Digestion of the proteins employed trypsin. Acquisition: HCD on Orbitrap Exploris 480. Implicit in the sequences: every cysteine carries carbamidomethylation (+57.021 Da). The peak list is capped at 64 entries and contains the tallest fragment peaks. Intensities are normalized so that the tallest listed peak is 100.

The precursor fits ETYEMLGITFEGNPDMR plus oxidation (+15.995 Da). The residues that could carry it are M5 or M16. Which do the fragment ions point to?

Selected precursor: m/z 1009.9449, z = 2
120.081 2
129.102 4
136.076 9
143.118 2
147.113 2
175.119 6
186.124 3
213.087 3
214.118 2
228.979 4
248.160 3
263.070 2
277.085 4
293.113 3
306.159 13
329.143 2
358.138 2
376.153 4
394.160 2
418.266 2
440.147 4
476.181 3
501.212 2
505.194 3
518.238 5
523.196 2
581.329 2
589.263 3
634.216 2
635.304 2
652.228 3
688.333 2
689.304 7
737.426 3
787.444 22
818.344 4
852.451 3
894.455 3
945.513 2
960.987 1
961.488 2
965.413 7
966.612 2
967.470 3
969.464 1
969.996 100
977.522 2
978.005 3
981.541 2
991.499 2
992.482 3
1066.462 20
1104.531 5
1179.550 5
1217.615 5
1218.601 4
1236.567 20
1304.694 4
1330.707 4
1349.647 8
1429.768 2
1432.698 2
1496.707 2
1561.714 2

There is a fit between y2 at 306.159, y9 at 1066.462 and y11 at 1236.567 and M5, and none between y2 at 306.159, y9 at 1066.462 and y11 at 1236.567 and M16. Site = M5; peptide = ETYEM(ox)LGITFEGNPDMR.

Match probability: 99%
Fragment annotation:
1236.57 → y11
1066.46 → y9
306.16 → y2
136.08 → Imm-Y
1349.65 → y12
965.41 → y8
689.30 → y6
175.12 → y1
1179.55 → y10
518.24 → y4
376.15 → b3-H2O
440.15 → internal-YEM(ox)
818.34 → y7
213.09 → b2-H2O
505.19 → b4-H2O
652.23 → b5-H2O
501.21 → y4-NH3
120.08 → Imm-F
394.16 → b3